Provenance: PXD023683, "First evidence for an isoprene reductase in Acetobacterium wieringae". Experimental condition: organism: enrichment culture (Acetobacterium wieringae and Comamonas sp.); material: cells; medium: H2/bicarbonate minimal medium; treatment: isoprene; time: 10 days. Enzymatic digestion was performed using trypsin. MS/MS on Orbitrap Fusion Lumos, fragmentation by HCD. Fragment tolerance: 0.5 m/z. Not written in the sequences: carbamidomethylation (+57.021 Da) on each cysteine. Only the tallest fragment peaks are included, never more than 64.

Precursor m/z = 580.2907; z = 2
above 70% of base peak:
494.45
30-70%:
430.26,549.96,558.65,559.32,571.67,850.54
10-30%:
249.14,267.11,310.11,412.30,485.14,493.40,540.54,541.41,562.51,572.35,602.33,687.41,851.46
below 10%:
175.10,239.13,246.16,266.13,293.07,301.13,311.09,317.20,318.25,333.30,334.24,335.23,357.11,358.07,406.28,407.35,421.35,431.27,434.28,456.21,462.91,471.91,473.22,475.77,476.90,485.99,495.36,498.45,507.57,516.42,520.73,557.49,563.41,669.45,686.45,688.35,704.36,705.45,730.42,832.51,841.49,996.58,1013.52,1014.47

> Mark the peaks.
246.16 (y2), 310.11 (b2), 333.30 (y3), 412.30 (y4-H2O), 430.26 (y4), 431.27 (y4 isotope), 473.22 (b3), 494.45 (y8++), 541.41 (y5-NH3), 571.67 (prec-H2O++), 602.33 (b4), 669.45 (y6-H2O), 687.41 (y6), 688.35 (y6 isotope), 730.42 (b5), 832.51 (y7-H2O), 850.54 (y7), 851.46 (y7 isotope), 1013.52 (b8), 1014.47 (b8 isotope)

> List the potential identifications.
  (+43.01)-EHYEKPSVK, 85%

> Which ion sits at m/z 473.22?
m/z 473.22 represents b3, namely the first 3 residues (EHY), charge 1+.

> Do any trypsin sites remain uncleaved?
None.